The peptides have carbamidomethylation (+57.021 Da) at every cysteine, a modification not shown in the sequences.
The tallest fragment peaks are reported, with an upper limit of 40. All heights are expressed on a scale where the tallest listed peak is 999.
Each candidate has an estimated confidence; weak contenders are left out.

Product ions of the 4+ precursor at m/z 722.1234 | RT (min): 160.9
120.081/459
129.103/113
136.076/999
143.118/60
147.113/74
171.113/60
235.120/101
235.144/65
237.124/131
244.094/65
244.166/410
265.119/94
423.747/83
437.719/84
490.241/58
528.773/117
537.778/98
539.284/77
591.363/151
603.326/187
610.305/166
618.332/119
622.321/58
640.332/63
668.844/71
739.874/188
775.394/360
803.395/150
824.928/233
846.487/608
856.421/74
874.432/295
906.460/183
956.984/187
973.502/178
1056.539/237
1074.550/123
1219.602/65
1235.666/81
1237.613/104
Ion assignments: [(147.113, "y1 +K"), (244.166, "y2 +P"), (591.363, "y5 +PHI"), (846.487, "y8 +PSA"), (423.747, "y8²⁺"), (1235.666, "y12"), (618.332, "y12²⁺"), (739.874, "y14²⁺ +NE"), (775.394, "y15²⁺ +A"), (824.928, "y16²⁺ +V"), (906.460, "y17²⁺ +Y"), (956.984, "y18²⁺ +T"), (171.113, "b2 +IG"), (539.284, "b6"), (640.332, "b7 +T"), (803.395, "b8 +Y"), (874.432, "b9 +A"), (973.502, "b10 +V"), (1074.550, "b11 +T"), (1237.613, "b12 +Y"), (129.103, "y1-H2O"), (622.321, "b7-H2O"), (856.421, "b9-H2O"), (1056.539, "b11-H2O"), (1219.602, "b12-H2O"), (143.118, "a2"), (235.120, "int. PH"), (237.124, "int. TY-CO"), (244.094, "int. NE"), (265.119, "int. TY"), (490.241, "int. PSAPH"), (603.326, "int. PSAPHI"), (120.081, "imm(F)"), (136.076, "imm(Y)")]
Candidates:
* IGPDGVTYAVTYVANEGGFQPSAPHIPK (very strong)
PTMs: none; Calculated mass: 2884.4396 Da; Explained intensity: 91%; From protein: LCP18 (692371, O96052); Protein's organism: Bombyx mori; Measured neutral mass: 2884.464 Da; Specificity: one end was not made by the enzyme

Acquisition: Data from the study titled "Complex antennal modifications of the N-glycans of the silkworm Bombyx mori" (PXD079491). Biological source: Bombyx mori. The sample: extract: HILIC glycopeptide enrichment, trypsin in-solution digest. The proteins underwent trypsin digestion. Run on Q Exactive HF, fragmented with HCD.